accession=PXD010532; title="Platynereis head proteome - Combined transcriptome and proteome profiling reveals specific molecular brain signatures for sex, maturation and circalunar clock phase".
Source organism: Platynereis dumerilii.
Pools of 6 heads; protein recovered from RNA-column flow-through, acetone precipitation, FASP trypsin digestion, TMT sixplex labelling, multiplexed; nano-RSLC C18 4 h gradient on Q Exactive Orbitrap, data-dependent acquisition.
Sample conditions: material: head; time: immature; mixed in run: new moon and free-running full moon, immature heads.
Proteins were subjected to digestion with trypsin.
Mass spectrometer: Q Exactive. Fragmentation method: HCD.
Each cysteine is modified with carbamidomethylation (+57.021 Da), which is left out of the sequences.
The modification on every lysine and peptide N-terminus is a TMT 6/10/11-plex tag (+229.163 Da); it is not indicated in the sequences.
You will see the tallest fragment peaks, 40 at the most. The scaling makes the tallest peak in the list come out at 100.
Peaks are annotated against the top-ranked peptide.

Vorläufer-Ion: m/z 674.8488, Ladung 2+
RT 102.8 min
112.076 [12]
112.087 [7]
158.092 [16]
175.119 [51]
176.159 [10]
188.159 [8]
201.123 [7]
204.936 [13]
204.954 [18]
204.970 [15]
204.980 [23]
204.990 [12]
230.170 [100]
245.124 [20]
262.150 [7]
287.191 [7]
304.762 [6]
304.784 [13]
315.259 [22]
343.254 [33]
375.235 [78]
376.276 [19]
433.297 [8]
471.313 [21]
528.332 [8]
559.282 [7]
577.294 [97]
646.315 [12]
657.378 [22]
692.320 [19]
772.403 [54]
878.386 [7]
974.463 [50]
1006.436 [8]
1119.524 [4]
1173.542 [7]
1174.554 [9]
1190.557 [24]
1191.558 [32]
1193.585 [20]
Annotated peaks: y1 +R 175.119, y2 +S 262.150, y3 +L 375.235, y5 +SD 577.294, y6 +N(deam) 692.320, y8 +GE 878.386, y9 +Q 1006.436, b1 +L 343.254, b2 +Q 471.313, b3 +G 528.332, b4 +E 657.378, b5 +N(deam) 772.403, b7 +SD 974.463, y1-NH3 158.092, y2-NH3 245.124, y5-H2O 559.282, a1 315.259, int(LS) 201.123, immonium R-NH3 112.087, intact tag 230.170
Peptide candidates:
  LQGEN(deam)SDLSR, 99%
Chemical formula: C52[13C]4H94N15[15N]O22
Calculated mass: 1347.6833 Da
Precursor error: -0.2 ppm
Intensity explained: 70%
Source protein: Myosin (A0A023PPQ5)
Order not shown by the fragments: S6-D7